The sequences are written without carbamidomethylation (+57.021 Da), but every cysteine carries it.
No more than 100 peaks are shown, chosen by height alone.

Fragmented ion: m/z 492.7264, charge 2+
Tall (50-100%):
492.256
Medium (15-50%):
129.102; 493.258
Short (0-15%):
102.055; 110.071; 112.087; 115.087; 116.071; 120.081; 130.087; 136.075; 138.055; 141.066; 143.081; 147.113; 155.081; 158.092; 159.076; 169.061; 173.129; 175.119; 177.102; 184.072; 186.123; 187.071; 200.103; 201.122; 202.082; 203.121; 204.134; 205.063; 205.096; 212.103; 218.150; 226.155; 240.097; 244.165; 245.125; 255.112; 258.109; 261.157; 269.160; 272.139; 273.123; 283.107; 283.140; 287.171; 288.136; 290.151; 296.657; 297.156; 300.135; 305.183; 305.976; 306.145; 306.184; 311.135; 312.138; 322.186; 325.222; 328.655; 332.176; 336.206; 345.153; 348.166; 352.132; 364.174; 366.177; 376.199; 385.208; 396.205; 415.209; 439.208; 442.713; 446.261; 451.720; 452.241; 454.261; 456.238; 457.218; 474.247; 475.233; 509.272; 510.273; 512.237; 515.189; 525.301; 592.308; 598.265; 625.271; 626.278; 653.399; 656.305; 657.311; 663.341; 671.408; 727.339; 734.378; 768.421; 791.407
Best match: EGAAM(+15.99)GFTGK
Match confidence: 99%
Modifications: oxidation on M5
Error: +0.0 ppm
Matched intensity: 33%
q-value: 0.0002
Species: Homo sapiens
Precursor neutral mass: 983.438 Da
Identified fragments:
  102.055 a1
  120.081 imm(F)
  129.102 y1-H2O
  130.087 y1-NH3
  147.113 y1
  159.076 a2
  169.061 b2-H2O
  186.123 y2-H2O
  187.071 b2
  200.103 internal-GAA
  204.134 y2
  240.097 b3-H2O
  258.109 b3
  287.171 y3-H2O
  288.136 internal-GFT-H2O
  296.657 y6-CH4SO++
  297.156 y6-CH4SO++ isotope
  305.183 y3
  306.145 internal-GFT
  306.184 y3 isotope
  311.135 b4-H2O
  312.138 b4-H2O isotope
  328.655 y6++
  332.176 y7-CH4SO++
  352.132 internal-M(+15.99)GF
  364.174 y7++
  509.272 y5
  510.273 y5 isotope
  515.189 b6-H2O
  592.308 y6-CH4SO
  656.305 y6
  657.311 y6 isotope
  663.341 y7-CH4SO
  727.339 y7
  734.378 y8-CH4SO
  791.407 y9-CH4SO

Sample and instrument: Material from Homo sapiens was analysed. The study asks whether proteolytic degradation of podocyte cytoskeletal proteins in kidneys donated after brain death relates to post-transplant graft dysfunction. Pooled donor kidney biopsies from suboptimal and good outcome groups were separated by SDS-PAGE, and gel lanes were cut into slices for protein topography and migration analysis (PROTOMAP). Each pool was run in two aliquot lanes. Experimental condition: run type: fraction series; material: kidney cortex biopsy, pooled; fraction: gel slice 16. Enzymatic digestion was performed using trypsin. The data come from Q Exactive HF.